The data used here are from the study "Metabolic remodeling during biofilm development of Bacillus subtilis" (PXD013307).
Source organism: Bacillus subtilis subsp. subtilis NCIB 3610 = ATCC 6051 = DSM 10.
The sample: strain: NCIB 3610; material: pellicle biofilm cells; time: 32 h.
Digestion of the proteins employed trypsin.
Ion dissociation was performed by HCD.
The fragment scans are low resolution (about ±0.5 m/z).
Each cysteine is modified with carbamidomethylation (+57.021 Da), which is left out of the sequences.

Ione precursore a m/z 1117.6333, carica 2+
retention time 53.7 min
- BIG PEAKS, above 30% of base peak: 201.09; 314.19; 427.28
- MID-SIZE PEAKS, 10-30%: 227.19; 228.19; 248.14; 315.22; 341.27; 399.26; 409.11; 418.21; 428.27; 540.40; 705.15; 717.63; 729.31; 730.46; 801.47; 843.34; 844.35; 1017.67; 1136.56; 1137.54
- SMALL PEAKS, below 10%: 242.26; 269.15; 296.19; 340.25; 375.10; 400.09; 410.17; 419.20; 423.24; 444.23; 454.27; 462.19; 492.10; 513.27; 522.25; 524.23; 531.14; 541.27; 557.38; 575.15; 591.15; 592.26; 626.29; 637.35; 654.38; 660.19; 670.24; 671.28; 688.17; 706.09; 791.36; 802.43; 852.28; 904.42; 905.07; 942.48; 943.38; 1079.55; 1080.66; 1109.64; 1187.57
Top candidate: TVLILNFPAEGHVNPTLGITK
Estimated probability: 99%
Modifications: none
Elemental formula: C103H168N26O29
Calculated mass: 2233.2471 Da
Mass error: +2.2 ppm
Cleavages seen: 12 of 20
From protein: Uncharacterized UDP-glucosyltransferase YdhE (ydhE, O05496)
Protein positions: 3-23
Stretches of unproven order: T1-V2, L5-N6, P8-E10, P15-L17, G18-I19, T20-K21
Matched peaks:
248.14  y2+
418.21  y4+
729.31  y7+
843.34  y8+
942.48  y9+
1079.55  y10+
1136.56  y11+
717.63  y14++
904.42  y17++
1017.67  y19++
201.09  b2+
314.19  b3+
427.28  b4+
654.38  b6+
801.47  b7+
513.27  y5-H2O+
296.19  b3-H2O+
522.25  b5-H2O+
637.35  b6-NH3+
1080.66  b10-H2O+
1137.54  b11-H2O+
399.26  a4+
540.40  b5+ or y10++
419.20  y4+ M+1